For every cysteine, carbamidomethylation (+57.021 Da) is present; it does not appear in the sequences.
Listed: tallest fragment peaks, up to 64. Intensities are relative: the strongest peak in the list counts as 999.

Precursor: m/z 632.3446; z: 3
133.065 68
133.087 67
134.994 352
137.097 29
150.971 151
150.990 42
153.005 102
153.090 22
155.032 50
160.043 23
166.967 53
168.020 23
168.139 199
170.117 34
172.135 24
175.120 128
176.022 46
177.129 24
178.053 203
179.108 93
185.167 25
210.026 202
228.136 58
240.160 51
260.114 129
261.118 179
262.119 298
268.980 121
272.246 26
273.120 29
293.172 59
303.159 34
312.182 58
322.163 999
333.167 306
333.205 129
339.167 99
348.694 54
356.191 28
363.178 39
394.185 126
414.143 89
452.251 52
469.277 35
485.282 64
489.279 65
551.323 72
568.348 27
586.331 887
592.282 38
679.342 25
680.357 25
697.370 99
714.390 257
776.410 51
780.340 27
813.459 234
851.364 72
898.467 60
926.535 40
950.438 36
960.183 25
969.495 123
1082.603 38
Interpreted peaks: none
Ranking: none found
Precursor neutral mass: 1894.012 Da

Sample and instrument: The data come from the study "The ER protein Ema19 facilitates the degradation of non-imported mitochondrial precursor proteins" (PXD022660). Organisms in this study: Chlamydomonas reinhardtii and Saccharomyces cerevisiae. Sample details: material: cell lysate; medium: full medium with 2% glucose; extract: GFP-Trap co-immunoprecipitation, on-bead tryptic digest. Proteolysis: trypsin. MS instrument: Q Exactive HF. Multiply charged fragments may be listed at their singly charged m/z, since the data were charge-deconvoluted.